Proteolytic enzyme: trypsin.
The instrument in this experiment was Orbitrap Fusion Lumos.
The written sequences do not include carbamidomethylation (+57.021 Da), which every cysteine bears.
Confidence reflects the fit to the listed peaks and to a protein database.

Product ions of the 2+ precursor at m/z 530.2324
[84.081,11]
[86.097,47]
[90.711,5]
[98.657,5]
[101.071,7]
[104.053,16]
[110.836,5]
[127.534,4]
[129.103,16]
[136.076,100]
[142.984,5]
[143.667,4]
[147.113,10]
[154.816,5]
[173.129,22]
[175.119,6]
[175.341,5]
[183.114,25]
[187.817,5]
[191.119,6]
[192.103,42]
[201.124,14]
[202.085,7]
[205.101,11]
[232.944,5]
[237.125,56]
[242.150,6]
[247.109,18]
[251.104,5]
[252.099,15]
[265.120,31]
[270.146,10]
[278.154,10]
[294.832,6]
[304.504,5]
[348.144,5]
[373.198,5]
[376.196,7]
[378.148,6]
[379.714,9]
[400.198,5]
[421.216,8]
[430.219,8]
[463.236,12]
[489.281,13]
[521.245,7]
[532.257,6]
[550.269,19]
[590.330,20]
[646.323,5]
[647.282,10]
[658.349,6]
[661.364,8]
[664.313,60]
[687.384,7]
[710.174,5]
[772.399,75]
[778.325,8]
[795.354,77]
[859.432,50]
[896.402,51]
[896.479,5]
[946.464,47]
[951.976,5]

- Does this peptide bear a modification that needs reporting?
  The answer is no.

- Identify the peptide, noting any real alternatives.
  YTMNSGQMK
Conf.: confident

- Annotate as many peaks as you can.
  84.081 = imm(K-NH3) | 101.071 = imm(Q) | 104.053 = imm(M) | 129.103 = y1-H2O | 136.076 = imm(Y) | 147.113 = y1 | 202.085 = int NS | 237.125 = a2 | 247.109 = b2-H2O | 265.120 = b2 | 278.154 = y2 | 378.148 = b3-H2O | 463.236 = y4 | 532.257 = y5-H2O | 550.269 = y5 | 647.282 = y6-NH3 | 664.313 = y6 | 778.325 = y7-NH3 | 795.354 = y7 | 896.402 = y8

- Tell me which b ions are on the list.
  b2.